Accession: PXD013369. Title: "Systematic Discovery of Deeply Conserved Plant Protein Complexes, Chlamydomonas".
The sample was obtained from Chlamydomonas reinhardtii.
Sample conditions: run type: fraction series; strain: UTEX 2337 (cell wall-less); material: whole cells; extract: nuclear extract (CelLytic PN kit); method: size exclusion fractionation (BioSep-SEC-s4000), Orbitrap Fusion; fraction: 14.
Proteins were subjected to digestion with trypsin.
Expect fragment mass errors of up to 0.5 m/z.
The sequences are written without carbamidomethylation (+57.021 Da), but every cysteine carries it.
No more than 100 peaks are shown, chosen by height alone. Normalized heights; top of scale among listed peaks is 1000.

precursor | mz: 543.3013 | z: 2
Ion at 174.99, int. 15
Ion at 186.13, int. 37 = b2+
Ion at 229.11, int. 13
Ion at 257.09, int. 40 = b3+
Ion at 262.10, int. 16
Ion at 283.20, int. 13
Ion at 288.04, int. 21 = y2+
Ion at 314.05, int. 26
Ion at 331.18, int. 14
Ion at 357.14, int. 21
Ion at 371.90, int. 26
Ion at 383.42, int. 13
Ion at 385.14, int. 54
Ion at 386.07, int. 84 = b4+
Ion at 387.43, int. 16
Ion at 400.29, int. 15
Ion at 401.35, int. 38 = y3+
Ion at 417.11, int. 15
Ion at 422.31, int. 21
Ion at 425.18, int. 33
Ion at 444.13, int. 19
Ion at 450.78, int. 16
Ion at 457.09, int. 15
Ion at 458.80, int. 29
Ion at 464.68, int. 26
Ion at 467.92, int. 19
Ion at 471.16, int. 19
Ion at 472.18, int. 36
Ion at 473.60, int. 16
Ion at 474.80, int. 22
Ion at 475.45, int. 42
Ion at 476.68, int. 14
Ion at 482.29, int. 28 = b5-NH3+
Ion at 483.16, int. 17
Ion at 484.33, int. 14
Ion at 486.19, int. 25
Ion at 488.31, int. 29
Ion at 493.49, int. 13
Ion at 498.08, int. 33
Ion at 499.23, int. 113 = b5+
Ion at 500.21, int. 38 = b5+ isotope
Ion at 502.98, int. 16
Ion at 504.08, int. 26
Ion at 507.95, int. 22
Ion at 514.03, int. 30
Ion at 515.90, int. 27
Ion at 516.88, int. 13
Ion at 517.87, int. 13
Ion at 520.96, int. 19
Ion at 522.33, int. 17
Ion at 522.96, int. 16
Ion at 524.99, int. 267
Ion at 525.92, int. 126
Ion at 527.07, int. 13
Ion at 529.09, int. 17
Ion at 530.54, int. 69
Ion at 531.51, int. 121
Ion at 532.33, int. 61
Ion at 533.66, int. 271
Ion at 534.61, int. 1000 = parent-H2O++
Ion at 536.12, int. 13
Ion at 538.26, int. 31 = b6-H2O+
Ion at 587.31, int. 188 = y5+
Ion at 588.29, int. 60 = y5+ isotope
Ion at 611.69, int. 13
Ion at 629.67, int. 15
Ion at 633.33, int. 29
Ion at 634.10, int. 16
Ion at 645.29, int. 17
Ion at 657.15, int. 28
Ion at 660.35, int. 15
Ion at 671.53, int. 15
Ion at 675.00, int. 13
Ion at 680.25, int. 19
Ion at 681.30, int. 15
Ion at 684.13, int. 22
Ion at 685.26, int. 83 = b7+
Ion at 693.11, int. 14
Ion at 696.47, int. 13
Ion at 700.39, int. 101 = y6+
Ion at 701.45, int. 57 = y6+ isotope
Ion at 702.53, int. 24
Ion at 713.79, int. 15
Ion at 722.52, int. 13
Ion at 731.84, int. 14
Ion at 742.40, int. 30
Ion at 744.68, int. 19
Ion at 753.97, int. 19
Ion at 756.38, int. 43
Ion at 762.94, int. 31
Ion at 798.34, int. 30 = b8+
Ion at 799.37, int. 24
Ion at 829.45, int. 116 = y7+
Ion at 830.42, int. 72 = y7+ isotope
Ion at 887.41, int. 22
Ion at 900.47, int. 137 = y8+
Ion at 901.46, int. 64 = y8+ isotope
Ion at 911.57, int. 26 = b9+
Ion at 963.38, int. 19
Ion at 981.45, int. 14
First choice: NAAELGEILR (99%)
Modifications: none | Elemental formula: C46H80N14O16 | Theoretical neutral mass: 1084.5877 Da | Precursor error: +0.3 ppm | Intensity explained: 50% | Bonds covered: 7 of 9 | Organism: Chlamydomonas reinhardtii | Measured neutral mass: 1084.588 Da | Order not fixed by the main ion series: N1-A2, G6-E7